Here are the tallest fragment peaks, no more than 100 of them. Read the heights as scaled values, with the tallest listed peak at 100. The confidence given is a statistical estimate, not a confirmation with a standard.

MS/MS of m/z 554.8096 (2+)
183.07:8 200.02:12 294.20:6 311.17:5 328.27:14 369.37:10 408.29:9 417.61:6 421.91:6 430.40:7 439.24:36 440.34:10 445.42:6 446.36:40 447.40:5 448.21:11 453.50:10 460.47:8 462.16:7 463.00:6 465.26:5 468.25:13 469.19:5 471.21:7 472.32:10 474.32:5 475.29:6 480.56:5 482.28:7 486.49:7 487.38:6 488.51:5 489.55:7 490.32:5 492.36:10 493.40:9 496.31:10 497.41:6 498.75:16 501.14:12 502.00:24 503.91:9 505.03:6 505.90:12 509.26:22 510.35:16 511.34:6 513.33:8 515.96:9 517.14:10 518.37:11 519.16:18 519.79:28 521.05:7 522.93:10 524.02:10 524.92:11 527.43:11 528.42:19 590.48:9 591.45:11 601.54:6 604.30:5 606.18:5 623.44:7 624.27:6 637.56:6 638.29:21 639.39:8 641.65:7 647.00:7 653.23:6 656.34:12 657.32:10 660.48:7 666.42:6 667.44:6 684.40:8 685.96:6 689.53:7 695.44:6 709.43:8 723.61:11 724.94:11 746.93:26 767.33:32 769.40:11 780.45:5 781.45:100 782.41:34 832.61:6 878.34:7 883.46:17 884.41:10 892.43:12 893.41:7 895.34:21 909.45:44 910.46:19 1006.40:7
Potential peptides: {"AQQPSEVTLK[Label:13C(6)15N(2)]": "99%"}
Modifications: a heavy SILAC label on K10
Chemical formula: C41[13C]6H81N11[15N]2O17
Error: +2.8 ppm
Source protein: Arf-GAP with SH3 domain, ANK repeat and PH domain-containing protein 1 (ASAP1, Q9ULH1)
Protein positions: 1011-1020
Precursor neutral mass: 1107.605 Da
Order taken from the database: A1-Q2, S5-E6, V7-K10
Ions assigned:
183.07	b2-NH3
200.02	b2
311.17	b3-NH3
446.36	y8-H2O(2+)
468.25	y4
469.19	y4 13C
666.42	y6-H2O
684.40	y6
781.45	y7
782.41	y7 13C
892.43	y8-NH3
893.41	y8-NH3 13C
909.45	y8
910.46	y8 13C

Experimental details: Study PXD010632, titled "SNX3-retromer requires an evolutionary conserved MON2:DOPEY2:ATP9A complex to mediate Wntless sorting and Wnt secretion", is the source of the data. The sample was obtained from Homo sapiens. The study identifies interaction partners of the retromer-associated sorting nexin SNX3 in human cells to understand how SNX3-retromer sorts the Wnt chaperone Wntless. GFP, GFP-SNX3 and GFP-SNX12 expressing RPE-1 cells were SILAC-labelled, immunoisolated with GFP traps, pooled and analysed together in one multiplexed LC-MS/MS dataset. Sample conditions: strain: RPE-1; material: cell lysate; extract: GFP nanotrap immunoprecipitation; silac channels: GFP (light), GFP-SNX3 (medium), GFP-SNX12 (heavy). The protease used was trypsin. Setup: LTQ Orbitrap Velos, CID. Fragments were measured at unit resolution, so match them within 0.5 m/z.